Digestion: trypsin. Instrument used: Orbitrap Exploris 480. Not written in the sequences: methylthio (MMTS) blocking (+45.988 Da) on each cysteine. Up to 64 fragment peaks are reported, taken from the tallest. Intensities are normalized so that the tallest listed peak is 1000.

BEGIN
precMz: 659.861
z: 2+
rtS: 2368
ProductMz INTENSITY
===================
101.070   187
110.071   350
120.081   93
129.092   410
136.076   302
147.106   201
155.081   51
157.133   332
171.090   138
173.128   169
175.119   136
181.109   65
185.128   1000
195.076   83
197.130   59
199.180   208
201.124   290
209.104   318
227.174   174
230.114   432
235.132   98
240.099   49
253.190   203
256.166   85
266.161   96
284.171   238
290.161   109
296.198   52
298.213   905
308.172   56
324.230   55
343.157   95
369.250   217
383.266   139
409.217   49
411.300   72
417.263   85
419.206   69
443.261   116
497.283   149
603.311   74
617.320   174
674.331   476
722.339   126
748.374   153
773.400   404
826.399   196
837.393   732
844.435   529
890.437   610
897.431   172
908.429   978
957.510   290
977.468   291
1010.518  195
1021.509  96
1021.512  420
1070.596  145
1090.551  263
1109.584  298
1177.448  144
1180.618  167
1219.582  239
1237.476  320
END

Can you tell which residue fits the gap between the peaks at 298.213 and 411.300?
The peaks are 113.087 apart, matching leucine or isoleucine (L/I) with residue mass 113.084.

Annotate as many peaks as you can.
{"y2": 284.171, "y6": 674.331, "y7": 837.393, "y7++": 419.206, "y8": 908.429, "y9": 1021.512, "y11++": 603.311, "b2": 185.128, "b3": 298.213, "b4": 411.300, "y2-H2O": 266.161, "y8-CH4SO": 844.435, "y9-CH4SO": 957.510, "y10-CH4SO": 1070.596, "a2": 157.133, "ALLA internal": 369.250, "imm H": 110.071, "imm Y": 136.076}

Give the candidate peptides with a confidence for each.
IALLAYGSM(ox)VHK
Match confidence: 99%